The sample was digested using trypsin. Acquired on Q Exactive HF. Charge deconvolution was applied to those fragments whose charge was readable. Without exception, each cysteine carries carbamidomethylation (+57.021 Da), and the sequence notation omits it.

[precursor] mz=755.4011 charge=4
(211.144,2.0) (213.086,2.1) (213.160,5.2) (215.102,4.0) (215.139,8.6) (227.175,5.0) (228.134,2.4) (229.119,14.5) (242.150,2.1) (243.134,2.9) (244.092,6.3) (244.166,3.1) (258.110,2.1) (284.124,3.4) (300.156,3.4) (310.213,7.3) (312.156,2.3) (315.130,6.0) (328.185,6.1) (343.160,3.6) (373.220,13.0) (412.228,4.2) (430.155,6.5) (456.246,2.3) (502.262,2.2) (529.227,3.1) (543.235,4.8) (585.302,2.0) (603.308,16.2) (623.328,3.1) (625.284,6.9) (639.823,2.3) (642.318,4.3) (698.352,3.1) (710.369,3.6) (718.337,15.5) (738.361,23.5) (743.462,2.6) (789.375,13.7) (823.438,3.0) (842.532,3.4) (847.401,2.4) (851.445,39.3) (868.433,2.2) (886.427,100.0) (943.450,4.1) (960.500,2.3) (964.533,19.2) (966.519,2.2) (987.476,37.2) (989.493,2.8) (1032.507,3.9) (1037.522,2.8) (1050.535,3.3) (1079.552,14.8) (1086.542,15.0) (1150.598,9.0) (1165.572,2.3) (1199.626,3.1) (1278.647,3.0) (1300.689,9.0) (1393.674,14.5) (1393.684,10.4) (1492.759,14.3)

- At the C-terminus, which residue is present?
  Arginine, R.

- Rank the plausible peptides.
  1) DLVCHLIIDAQDVLITLVTPADTEPTR - confident

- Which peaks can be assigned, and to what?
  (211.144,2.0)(unassigned) (213.086,2.1)(unassigned) (213.160,5.2)(LV internal) (215.102,4.0)(DV internal) (215.139,8.6)(IT internal) (227.175,5.0)(LI internal) (228.134,2.4)(unassigned) (229.119,14.5)(b2) (242.150,2.1)(unassigned) (243.134,2.9)(unassigned) (244.092,6.3)(QD internal) (244.166,3.1)(unassigned) (258.110,2.1)(unassigned) (284.124,3.4)(PAD internal) (300.156,3.4)(IDA internal) (310.213,7.3)(unassigned) (312.156,2.3)(unassigned) (315.130,6.0)(DAQ internal) (328.185,6.1)(b3) (343.160,3.6)(QDV internal) (373.220,13.0)(y3) (412.228,4.2)(unassigned) (430.155,6.5)(DAQD internal) (456.246,2.3)(QDVL internal) (502.262,2.2)(y4) (529.227,3.1)(unassigned) (543.235,4.8)(unassigned) (585.302,2.0)(y5-18) (603.308,16.2)(y5) (623.328,3.1)(unassigned) (625.284,6.9)(b5) (639.823,2.3)(b11^2) (642.318,4.3)(y12-17^2) (698.352,3.1)(unassigned) (710.369,3.6)(a6) (718.337,15.5)(y6) (738.361,23.5)(b6) (743.462,2.6)(unassigned) (789.375,13.7)(y7) (823.438,3.0)(unassigned) (842.532,3.4)(unassigned) (847.401,2.4)(unassigned) (851.445,39.3)(b7) (868.433,2.2)(unassigned) (886.427,100.0)(y8) (943.450,4.1)(unassigned) (960.500,2.3)(unassigned) (964.533,19.2)(b8) (966.519,2.2)(unassigned) (987.476,37.2)(y9) (989.493,2.8)(unassigned) (1032.507,3.9)(unassigned) (1037.522,2.8)(unassigned) (1050.535,3.3)(unassigned) (1079.552,14.8)(b9) (1086.542,15.0)(y10) (1150.598,9.0)(b10) (1165.572,2.3)(unassigned) (1199.626,3.1)(y11) (1278.647,3.0)(b11) (1300.689,9.0)(y12) (1393.674,14.5)(b12) (1393.684,10.4)(unassigned) (1492.759,14.3)(b13)

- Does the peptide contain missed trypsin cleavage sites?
  No, none.

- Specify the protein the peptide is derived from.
  Mycothiol-dependent maleylpyruvate isomerase metal-binding domain-containing protein (SRIMR7_37675, A0ABY3ZCN6), residues 36 to 62.